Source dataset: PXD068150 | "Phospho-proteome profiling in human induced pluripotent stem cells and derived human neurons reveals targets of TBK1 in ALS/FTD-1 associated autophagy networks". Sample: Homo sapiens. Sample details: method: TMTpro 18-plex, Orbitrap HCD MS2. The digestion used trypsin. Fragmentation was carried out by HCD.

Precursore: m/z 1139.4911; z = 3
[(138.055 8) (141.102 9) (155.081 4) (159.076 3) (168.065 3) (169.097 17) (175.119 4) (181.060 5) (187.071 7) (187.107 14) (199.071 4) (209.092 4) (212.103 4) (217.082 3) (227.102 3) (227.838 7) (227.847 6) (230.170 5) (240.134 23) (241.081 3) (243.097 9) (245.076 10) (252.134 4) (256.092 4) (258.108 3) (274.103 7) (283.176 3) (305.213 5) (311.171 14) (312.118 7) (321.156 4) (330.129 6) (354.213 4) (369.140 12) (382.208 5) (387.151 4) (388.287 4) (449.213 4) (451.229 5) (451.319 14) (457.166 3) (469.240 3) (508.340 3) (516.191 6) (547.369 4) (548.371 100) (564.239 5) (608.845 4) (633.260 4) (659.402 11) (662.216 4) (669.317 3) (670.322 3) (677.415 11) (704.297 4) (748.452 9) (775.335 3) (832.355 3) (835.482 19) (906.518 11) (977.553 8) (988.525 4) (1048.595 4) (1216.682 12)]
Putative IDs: {"[Acetyl]-AESGESGGPPGS[Phospho]QDS[Phospho]AAGAEGAGAPAAAASAEPK[TMTpro]": "35%", "[Acetyl]-AESGES[Phospho]GGPPGSQDS[Phospho]AAGAEGAGAPAAAASAEPK[TMTpro]": "30%", "[Acetyl]-AESGES[Phospho]GGPPGS[Phospho]QDSAAGAEGAGAPAAAASAEPK[TMTpro]": "25%"}
Source protein: Ubiquilin-1 (UBQLN1, Q9UMX0)
Taxon: Homo sapiens
Measured neutral mass: 3415.451 Da
Fragment assignments (best match):
ion	m/z
y1	451.319
y2	548.371
y3	677.415
y4	748.452
y5	835.482
y6	906.518
y7	977.553
y8	1048.595
y10	1216.682
y10++	608.845
b2	243.097
b3	330.129
b4	387.151
b5	516.191
y3-H2O	659.402
b3-H2O	312.118
b4-H2O	369.140
int(AP-CO)	141.102
int(GP)	155.081
int(AS)	159.076
int(AP)	169.097
int(GE)	187.071
int(ES-H2O)	199.071
int(EP-H2O)	209.092
int(GGP)	212.103
int(ES)	217.082
int(EP)	227.102
int(APA)	240.134
int(GPP)	252.134
int(ESG-H2O)	256.092
int(GAE)	258.108
int(ESG)	274.103
int(APAA)	311.171
int(PAAAA)	382.208
int(PAAAAS)	469.240
int(PPGS[Phospho]QD)	662.216
cleaved tag	305.213